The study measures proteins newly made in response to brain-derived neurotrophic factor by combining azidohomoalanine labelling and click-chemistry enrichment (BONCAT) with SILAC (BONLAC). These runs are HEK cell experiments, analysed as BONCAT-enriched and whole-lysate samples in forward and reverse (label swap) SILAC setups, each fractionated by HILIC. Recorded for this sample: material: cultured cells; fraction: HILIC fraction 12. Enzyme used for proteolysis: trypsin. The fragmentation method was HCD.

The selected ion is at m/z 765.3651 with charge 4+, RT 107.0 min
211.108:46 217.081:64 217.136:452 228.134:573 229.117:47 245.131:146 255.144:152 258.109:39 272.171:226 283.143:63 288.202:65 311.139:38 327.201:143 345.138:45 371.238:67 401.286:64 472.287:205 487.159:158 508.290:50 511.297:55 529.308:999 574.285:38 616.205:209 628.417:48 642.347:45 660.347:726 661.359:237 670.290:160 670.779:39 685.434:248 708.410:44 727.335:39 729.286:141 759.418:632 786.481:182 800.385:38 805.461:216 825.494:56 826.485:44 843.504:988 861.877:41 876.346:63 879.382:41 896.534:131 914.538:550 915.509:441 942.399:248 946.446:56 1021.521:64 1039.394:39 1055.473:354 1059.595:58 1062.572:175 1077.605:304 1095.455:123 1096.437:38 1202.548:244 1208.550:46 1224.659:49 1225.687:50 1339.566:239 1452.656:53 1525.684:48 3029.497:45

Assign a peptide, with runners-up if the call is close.
MLSELKDEYDDLAESEQFGVVMGTVPR, probability 99%

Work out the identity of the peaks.
217.081 internal SE | 217.136 a2 | 228.134 y4-NH3(2+) | 229.117 internal DL | 245.131 b2 | 255.144 y2-NH3 | 258.109 internal EQ | 272.171 y2 | 345.138 internal SEQ | 371.238 y3 | 472.287 y4 | 511.297 y5-H2O | 529.308 y5 | 574.285 b5 | 660.347 y6 | 670.290 b11(2+) | 759.418 y7 | 800.385 b7-NH3 | 861.877 b15-NH3(2+) | 915.509 y9 | 946.446 b8 | 1062.572 y10 | 1339.566 b11 | 1452.656 b12

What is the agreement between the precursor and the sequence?
With a calculated m/z of 765.3651, the error comes to +0.1 ppm.

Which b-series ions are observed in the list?
b2, b5, b8, b11 and b12.